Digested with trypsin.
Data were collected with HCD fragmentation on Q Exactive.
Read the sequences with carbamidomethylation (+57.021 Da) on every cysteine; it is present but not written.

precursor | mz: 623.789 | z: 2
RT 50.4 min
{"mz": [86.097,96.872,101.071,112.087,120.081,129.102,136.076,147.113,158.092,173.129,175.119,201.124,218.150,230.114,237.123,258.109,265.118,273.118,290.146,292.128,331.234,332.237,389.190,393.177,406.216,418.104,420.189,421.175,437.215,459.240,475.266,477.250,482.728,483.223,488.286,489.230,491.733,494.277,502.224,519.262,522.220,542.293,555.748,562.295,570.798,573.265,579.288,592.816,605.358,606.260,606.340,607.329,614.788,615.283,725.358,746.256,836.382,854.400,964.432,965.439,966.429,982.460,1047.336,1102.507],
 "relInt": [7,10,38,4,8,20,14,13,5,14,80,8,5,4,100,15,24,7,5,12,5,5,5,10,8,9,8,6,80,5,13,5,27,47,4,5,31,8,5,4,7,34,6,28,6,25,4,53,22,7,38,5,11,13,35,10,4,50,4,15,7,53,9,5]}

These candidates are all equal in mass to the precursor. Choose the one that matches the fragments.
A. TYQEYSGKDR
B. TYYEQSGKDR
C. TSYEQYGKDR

A, namely TYQEYSGKDR.

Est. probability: 99%
Fragment assignments: 175.12 = y1, 290.15 = y2, 475.27 = y4, 562.30 = y5, 725.36 = y6, 854.40 = y7, 982.46 = y8, 491.73 = y8++, 573.27 = y9++, 265.12 = b2, 393.18 = b3, 522.22 = b4, 158.09 = y1-NH3, 273.12 = y2-NH3, 965.44 = y8-NH3, 482.73 = y8-H2O++, 483.22 = y8-NH3++, 237.12 = a2, 614.79 = prec-H2O++, 230.11 = internal-QE-CO, 258.11 = internal-QE, 292.13 = internal-YQ, 421.18 = internal-YQE, 101.07 = imm(Q), 112.09 = imm(R-NH3), 136.08 = imm(Y)